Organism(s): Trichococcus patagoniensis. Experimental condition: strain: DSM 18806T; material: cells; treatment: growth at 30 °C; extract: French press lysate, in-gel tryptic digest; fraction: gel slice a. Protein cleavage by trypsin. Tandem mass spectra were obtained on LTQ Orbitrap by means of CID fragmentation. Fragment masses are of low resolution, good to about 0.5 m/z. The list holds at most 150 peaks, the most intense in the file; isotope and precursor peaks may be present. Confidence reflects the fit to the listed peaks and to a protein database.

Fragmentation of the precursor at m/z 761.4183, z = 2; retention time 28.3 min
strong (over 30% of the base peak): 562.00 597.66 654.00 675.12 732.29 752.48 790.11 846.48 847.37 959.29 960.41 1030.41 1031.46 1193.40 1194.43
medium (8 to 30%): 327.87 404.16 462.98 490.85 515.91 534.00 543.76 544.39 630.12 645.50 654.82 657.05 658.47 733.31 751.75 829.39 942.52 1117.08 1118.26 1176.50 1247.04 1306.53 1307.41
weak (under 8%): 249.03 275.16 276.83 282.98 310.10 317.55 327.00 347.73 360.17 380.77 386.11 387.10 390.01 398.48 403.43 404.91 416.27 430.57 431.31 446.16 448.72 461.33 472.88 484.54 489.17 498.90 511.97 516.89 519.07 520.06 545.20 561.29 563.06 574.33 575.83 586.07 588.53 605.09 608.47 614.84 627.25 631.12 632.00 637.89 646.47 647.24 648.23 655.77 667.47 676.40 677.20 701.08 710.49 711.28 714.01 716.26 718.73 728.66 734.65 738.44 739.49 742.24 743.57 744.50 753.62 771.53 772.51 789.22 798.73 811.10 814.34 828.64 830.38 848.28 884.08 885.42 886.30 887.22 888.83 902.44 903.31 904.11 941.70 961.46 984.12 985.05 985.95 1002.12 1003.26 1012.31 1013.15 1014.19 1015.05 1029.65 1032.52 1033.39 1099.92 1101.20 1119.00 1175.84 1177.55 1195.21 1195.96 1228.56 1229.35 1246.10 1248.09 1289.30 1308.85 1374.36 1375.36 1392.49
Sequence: no confident match